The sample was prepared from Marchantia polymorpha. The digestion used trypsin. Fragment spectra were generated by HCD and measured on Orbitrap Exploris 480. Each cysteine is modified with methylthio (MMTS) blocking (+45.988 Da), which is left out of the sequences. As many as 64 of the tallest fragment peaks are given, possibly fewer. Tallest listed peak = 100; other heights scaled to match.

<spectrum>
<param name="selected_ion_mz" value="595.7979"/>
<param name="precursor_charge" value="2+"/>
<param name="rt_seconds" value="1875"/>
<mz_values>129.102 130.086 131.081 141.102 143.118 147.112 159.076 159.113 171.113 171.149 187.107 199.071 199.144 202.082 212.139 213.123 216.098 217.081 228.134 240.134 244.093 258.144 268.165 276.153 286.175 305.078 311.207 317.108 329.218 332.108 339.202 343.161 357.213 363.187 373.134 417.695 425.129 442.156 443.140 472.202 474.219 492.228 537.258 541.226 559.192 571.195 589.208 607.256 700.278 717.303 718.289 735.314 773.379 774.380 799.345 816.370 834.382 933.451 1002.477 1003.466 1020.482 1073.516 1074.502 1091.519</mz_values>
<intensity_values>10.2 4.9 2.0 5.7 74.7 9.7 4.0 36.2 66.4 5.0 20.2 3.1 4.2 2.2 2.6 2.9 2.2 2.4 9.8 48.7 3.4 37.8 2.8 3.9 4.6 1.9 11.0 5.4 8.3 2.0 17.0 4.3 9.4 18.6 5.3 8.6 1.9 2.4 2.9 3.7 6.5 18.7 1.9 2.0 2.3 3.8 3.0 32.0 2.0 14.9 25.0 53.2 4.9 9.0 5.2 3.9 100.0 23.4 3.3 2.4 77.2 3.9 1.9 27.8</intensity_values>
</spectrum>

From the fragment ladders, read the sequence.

Neutral precursor mass: 1189.581 Da, from m/z 595.7979 at charge 2+.

y ladder as read from the C-terminus, with water plus a proton (19.018) as the base:
y1 147.112: +128.094 = K
y2 276.153: +129.041 = E
y3 363.187: +87.034 = S
y4 492.228: +129.041 = E
y5 607.256: +115.028 = D
y6 735.314: +128.058 = Q
y7 834.382: +99.068 = V
y8 933.451: +99.069 = V
y9 1020.482: +87.031 = S
y10 1091.519: +71.037 = A
Final y -> MH+: 99.07 = V

We read the b series from the N-terminus, starting from a proton (1.007):
b2 171.113: +170.106 = maybe A + V, or G + L/I; order not shown
b3 258.144: +87.031 = S
b4 357.213: +99.069 = V

The matching sequence is VASVVQDESEK, which has a calculated mass of 1189.583 Da.

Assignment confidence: firm
Labelled peaks: 834.38 y7; 1020.48 y9; 143.12 a2; 171.11 b2; 735.31 y6; 240.13 b3-H2O; 258.14 b3; 159.11 int. SV-CO; 607.26 y5; 1091.52 y10; 718.29 y6-NH3; 933.45 y8; 187.11 int. SV; 492.23 y4; 363.19 y3; 339.20 b4-H2O; 717.30 y6-H2O; 129.10 y1-H2O; 228.13 int. VQ; 147.11 y1; 357.21 b4; 417.70 y7²⁺; 329.22 a4; 474.22 y4-H2O; 373.13 int. QDE; 171.15 int. VV-CO; 130.09 y1-NH3; 286.18 int. SVV; 343.16 int. VQD; 199.14 int. VV; 159.08 int. AS; 276.15 y2; 816.37 y7-H2O; 1073.52 y10-H2O; 472.20 int. VQDE; 244.09 int. QD; 1002.48 y9-H2O; 199.07 int. ES-H2O; 268.17 int. SVV-H2O; 217.08 int. ES; 216.10 int. QD-CO; 332.11 int. DES; 131.08 int. AS-CO; 1074.50 y10-NH3; 537.26 y10-H2O²⁺